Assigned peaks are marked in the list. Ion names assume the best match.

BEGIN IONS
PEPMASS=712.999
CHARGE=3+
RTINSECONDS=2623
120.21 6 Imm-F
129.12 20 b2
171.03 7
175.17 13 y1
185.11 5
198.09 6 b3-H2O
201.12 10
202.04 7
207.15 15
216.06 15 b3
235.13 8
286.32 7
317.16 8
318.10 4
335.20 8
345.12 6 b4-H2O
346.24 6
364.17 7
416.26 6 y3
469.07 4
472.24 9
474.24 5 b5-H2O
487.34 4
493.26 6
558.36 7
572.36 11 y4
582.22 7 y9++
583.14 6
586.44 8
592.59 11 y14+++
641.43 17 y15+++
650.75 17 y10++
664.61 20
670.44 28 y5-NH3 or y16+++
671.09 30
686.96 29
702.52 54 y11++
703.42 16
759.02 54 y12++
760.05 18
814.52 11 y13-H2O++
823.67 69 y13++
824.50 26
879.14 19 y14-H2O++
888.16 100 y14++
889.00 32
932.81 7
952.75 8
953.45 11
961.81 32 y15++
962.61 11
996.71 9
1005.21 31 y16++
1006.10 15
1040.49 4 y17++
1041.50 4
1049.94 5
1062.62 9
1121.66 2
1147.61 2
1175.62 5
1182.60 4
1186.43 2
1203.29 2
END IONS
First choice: GASFEELCHNYAQDRLQR - 99%
Matched intensity: 58%; Backbone bonds with an ion: 12 of 17; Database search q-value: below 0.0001; Source protein: Unconventional myosin-XVIIIa (Myo18a, Q9JMH9); Protein's organism: Mus musculus; Measured neutral mass: 2135.975 Da

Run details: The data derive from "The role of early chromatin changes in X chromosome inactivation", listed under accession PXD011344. Material from Mus musculus was analysed. Experimental condition: strain: TX1072 female embryonic stem cell line or derived clone; material: embryonic stem cell nuclear extract; extract: anti-FLAG immunoprecipitation, on-bead digest. The protease used was trypsin. Instrument and fragmentation method: Orbitrap Fusion, HCD. Fragment tolerance: 0.5 m/z.